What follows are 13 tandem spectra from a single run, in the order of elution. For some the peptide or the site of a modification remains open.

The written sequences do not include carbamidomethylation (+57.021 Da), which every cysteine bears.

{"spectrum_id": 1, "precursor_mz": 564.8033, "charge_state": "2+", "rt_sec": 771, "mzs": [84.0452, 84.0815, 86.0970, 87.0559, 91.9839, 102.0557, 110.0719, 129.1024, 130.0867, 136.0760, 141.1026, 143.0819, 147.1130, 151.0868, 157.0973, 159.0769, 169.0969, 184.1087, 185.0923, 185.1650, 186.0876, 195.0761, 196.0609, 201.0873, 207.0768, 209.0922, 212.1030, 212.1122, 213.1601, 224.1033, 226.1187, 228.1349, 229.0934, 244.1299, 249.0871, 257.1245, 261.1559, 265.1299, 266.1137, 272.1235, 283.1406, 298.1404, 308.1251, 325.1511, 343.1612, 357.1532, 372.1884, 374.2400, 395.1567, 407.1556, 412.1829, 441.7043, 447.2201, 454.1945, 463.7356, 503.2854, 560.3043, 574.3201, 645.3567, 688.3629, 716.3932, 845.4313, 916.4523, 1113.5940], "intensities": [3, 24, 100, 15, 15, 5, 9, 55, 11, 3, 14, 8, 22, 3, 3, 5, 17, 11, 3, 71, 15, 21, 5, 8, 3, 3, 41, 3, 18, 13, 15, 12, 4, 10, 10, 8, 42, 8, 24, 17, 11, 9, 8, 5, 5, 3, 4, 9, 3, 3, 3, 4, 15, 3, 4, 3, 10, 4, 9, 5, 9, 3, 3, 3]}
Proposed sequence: VLNNGALGENK [more likely than not]
Assigned peaks:
84.0452: imm E-H2O
84.0815: imm K-NH3
86.0970: imm L/I
87.0559: imm N
102.0557: imm E
129.1024: y1-H2O
130.0867: y1-NH3
147.1130: y1
185.1650: a2
213.1601: b2
244.1299: y2-NH3
261.1559: y2
357.1532: int NNGA
372.1884: y3-H2O
447.2201: y4
560.3043: y5
688.3629: y7
916.4523: y9

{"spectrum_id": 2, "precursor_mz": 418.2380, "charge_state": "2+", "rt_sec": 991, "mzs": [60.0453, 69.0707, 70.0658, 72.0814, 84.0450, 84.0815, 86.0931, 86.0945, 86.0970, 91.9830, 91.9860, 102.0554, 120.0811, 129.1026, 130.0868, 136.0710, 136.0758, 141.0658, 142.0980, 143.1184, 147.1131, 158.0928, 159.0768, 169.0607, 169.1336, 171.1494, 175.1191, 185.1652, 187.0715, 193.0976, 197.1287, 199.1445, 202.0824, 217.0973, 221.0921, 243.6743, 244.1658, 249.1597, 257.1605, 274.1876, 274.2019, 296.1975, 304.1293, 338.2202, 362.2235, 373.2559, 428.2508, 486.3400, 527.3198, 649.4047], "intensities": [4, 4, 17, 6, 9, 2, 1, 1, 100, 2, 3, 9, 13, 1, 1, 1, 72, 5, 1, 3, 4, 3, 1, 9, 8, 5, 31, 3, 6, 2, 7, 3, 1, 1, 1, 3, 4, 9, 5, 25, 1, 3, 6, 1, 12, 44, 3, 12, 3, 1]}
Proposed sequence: none found

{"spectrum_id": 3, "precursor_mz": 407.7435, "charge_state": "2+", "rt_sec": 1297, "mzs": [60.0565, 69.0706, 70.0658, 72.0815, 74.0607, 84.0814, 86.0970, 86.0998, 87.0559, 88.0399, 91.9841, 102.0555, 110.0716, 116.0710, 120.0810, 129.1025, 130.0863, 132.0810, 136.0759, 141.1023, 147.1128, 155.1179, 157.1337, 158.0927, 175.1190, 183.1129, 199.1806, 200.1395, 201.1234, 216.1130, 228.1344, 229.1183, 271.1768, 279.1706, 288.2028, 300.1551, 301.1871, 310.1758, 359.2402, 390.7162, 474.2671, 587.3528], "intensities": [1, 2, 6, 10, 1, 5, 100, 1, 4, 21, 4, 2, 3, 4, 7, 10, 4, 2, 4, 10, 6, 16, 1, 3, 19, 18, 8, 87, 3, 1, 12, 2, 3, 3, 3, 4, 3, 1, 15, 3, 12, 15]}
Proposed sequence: NIIDAIR [highly likely]
Explained intensity: 69%; Cleavages seen: 5 of 6
Assigned peaks:
86.0970: imm L/I
87.0559: a1
88.0399: imm D
158.0927: y1-NH3
175.1190: y1
200.1395: a2
201.1234: int ID-CO
228.1344: b2
229.1183: int ID
271.1768: y2-NH3
288.2028: y2
300.1551: int IDA
359.2402: y3
474.2671: y4
587.3528: y5

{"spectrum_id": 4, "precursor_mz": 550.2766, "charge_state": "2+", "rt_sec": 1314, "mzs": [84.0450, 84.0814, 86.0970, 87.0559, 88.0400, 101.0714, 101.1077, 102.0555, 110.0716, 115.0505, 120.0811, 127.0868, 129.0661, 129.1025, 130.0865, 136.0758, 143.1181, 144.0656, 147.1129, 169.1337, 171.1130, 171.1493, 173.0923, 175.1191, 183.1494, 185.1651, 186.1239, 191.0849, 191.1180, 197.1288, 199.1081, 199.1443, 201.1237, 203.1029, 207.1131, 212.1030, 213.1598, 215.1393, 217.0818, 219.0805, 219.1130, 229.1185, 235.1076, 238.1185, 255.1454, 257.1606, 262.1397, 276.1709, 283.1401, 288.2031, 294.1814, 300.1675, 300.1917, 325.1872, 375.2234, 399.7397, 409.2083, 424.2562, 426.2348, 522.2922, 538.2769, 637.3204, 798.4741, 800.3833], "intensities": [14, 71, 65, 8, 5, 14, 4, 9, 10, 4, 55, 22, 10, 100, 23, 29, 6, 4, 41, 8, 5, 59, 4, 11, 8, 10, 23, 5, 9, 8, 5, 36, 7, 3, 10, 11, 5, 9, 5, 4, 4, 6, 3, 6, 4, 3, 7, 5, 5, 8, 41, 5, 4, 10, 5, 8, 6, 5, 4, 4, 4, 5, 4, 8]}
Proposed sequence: unknown

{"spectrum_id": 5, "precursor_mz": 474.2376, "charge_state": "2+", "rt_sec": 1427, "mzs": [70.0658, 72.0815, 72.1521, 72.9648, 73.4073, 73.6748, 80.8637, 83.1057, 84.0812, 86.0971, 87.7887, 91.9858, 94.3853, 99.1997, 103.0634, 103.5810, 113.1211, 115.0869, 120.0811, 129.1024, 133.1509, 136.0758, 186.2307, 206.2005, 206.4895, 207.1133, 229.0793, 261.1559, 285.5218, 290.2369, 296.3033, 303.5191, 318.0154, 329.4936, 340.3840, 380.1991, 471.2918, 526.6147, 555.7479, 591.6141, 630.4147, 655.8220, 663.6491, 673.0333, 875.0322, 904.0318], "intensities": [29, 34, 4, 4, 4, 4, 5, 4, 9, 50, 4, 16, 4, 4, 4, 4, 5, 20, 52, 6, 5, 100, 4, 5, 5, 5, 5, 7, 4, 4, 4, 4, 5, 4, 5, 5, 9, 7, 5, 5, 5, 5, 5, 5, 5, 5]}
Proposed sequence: unassigned

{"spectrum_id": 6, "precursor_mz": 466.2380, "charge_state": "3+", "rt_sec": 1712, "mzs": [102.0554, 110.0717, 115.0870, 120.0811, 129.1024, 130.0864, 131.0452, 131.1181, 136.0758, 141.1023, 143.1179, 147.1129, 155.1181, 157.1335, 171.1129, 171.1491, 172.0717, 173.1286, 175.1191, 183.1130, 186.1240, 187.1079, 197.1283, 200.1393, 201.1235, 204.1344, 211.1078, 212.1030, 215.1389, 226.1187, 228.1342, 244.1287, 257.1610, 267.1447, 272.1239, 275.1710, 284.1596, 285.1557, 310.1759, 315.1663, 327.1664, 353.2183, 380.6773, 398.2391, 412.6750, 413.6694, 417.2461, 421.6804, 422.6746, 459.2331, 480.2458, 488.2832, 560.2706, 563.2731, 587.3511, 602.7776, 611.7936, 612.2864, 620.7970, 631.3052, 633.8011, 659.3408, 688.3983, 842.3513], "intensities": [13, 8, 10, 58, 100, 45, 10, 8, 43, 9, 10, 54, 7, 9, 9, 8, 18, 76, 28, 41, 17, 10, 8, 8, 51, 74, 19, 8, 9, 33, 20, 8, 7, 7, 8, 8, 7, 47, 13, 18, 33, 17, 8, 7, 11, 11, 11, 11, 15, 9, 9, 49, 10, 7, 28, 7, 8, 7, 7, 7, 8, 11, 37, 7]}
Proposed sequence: none found

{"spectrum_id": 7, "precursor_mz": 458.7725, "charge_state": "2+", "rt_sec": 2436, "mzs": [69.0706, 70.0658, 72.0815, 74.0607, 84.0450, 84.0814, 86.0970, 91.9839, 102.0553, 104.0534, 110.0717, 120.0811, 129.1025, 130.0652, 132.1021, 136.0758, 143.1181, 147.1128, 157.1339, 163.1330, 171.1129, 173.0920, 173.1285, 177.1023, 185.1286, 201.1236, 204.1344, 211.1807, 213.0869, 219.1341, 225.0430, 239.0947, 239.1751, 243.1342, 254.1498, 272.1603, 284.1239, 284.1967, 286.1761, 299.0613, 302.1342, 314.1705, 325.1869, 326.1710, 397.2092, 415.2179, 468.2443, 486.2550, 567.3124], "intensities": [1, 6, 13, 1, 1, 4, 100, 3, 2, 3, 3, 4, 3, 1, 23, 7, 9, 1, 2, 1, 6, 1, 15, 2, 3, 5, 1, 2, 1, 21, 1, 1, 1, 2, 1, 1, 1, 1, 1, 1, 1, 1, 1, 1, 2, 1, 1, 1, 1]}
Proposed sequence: VALETAISI [less likely]
Assigned peaks:
72.0815: imm V
74.0607: imm T
84.0450: imm E-H2O
86.0970: imm L/I
102.0553: imm E
132.1021: y1
143.1181: a2
157.1339: int AL-CO
171.1129: b2
173.0920: int TA
185.1286: int AL
201.1236: y2-H2O
219.1341: y2
243.1342: int LE
254.1498: int AIS-H2O
272.1603: int AIS
284.1239: int ETA-H2O
284.1967: b3
286.1761: int TAI
302.1342: int ETA
314.1705: int ALE
415.2179: int ALET
567.3124: b6-H2O

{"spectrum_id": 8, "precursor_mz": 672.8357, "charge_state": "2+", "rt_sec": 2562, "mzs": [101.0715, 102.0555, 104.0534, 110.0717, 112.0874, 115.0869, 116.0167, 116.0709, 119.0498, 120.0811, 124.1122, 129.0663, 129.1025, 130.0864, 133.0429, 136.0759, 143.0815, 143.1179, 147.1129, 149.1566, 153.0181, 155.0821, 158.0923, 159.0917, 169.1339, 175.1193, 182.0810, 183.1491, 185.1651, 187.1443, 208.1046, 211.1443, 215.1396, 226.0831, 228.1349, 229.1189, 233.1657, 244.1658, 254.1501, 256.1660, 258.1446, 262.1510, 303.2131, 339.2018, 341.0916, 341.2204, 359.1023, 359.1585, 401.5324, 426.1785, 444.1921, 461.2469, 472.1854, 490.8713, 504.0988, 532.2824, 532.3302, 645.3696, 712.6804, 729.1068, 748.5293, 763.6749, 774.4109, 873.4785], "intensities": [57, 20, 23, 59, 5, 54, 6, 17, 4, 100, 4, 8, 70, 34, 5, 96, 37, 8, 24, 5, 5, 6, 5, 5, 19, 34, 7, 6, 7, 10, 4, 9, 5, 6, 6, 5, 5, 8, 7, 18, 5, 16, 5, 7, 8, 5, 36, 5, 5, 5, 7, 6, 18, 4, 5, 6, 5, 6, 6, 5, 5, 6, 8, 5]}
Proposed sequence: no reliable match

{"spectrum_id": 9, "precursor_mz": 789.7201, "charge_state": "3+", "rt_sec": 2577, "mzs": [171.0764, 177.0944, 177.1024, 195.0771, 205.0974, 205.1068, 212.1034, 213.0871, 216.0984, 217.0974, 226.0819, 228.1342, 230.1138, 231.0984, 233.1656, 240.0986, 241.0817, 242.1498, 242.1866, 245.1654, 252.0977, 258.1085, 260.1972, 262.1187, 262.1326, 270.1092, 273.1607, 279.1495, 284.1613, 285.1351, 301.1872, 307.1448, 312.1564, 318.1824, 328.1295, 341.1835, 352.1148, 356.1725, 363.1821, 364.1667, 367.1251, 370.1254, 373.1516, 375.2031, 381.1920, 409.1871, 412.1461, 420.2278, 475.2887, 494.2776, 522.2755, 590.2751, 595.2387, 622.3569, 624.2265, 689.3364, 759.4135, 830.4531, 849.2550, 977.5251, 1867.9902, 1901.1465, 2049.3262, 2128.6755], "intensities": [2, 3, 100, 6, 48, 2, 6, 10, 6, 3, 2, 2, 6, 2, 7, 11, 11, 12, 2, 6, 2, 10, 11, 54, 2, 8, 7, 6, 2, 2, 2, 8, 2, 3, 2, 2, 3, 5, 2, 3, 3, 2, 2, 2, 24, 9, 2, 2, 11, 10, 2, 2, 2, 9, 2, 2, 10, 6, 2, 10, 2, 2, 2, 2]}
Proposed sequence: no reliable match

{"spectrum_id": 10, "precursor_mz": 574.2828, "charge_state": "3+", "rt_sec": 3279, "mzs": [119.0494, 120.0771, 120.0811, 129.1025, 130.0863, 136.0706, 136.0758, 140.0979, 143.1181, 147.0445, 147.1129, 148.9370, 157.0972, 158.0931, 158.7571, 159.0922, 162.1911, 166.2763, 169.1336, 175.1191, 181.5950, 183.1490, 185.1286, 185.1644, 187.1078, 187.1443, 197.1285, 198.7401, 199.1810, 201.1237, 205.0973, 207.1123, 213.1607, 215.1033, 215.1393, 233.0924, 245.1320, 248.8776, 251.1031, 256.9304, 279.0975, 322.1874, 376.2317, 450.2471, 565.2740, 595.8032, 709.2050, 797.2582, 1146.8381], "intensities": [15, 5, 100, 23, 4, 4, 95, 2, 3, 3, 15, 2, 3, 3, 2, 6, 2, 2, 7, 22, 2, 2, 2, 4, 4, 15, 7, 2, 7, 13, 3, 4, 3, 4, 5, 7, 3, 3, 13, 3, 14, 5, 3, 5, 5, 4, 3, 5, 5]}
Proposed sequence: no confident match

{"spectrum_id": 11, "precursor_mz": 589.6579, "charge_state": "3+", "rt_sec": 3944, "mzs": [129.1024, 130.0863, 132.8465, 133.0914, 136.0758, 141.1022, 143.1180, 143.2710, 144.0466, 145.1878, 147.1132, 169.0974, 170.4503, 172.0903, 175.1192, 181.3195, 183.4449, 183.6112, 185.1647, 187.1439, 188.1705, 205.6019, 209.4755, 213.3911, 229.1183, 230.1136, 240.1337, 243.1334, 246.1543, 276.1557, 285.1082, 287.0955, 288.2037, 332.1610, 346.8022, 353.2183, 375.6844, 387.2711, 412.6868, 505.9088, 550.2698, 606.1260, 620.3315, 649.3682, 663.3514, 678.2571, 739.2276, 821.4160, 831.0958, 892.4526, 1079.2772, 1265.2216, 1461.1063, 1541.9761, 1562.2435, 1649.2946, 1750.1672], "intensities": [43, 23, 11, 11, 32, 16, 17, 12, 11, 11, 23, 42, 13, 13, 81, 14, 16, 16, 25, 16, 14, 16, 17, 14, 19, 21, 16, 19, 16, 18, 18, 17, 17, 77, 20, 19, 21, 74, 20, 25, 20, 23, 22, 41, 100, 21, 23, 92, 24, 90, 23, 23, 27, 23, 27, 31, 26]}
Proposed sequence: not identified

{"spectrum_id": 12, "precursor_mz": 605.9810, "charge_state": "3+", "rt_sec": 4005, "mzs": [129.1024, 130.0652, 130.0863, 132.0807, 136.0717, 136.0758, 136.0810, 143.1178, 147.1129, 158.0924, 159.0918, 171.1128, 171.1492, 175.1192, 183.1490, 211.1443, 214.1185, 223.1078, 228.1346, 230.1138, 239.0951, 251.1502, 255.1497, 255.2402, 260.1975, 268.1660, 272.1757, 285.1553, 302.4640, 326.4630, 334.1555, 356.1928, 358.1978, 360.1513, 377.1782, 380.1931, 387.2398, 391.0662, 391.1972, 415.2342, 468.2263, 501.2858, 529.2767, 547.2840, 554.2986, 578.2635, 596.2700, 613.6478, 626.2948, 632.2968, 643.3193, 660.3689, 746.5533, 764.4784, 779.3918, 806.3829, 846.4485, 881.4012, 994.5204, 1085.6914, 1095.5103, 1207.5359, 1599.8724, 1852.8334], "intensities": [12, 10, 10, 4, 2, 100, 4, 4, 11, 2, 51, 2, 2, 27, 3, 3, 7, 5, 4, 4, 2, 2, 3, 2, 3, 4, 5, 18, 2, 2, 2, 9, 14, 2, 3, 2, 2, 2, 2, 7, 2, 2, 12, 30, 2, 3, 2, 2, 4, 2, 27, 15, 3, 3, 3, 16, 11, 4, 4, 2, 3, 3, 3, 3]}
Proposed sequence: not identified

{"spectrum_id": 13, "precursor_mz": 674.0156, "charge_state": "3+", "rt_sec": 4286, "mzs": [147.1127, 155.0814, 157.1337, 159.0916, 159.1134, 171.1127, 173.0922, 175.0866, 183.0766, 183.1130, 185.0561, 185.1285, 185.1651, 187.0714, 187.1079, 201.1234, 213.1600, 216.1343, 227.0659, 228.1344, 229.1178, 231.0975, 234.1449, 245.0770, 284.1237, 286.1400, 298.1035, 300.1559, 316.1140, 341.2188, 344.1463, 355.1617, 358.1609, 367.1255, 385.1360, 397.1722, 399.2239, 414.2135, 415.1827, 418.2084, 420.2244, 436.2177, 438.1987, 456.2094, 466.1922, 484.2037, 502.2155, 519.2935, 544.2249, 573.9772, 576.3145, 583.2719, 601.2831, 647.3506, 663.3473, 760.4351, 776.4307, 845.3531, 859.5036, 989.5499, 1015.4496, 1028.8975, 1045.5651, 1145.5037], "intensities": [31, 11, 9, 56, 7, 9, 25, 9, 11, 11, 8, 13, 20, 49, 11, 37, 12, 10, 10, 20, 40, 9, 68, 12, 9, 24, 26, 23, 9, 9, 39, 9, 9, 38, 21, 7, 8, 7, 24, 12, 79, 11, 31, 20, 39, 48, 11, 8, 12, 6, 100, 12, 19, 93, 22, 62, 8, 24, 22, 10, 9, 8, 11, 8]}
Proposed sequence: unidentified

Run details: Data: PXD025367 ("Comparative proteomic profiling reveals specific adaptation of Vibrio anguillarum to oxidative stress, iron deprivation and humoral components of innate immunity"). The analysed material came from Vibrio anguillarum. Digest: trypsin. Recorded with HCD fragmentation (instrument: Q Exactive).